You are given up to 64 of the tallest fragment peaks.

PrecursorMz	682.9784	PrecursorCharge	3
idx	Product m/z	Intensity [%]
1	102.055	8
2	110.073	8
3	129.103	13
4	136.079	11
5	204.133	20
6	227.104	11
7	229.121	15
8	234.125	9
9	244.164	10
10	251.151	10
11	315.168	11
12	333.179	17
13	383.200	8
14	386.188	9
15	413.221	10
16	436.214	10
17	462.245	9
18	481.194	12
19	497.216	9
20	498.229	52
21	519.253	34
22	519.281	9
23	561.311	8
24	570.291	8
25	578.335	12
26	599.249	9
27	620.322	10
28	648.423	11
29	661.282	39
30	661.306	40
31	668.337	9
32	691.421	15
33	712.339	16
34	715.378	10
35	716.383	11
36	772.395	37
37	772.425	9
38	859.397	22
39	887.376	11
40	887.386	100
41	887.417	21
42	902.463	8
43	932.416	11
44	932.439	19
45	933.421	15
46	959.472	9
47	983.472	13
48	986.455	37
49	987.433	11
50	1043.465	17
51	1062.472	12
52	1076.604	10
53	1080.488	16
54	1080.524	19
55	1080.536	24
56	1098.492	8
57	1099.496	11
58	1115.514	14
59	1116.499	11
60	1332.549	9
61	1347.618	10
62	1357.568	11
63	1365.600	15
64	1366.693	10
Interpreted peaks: immonium E at 102.055; y1-H2O at 129.103; y2 at 204.133; int. PE at 227.104; y3-H2O at 315.168; y3 at 333.179; b3 at 383.200; b4 at 498.229; y4 at 519.253; b5 at 661.306; y6 at 715.378; y7 at 772.395; a7 at 859.397; b7 at 887.386; y8 at 932.439; b8 at 986.455; y9-H2O at 1043.465; b9-NH3 at 1098.492; b9-NH3 isotope at 1099.496; b9 at 1115.514; b11 at 1332.549
Leading candidate: RPEDYPEVEC(+57.02)GPVWEGK (secure, 99%)
Mods: carbamidomethylation on C10 | Formula: C90H131N23O30S | Theoretical neutral mass: 2045.9153 Da | Share of listed intensity explained: 49% | Cleavages seen: 11 of 16 | Neutral mass: 2045.913 Da | Order taken from the database: R1-E3, P6-E7, P12-V13, G16-K17

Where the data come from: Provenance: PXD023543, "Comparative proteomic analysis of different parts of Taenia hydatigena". The sample was prepared from Taenia hydatigena. Digestion of the proteins employed trypsin. Spectra from TripleTOF 5600.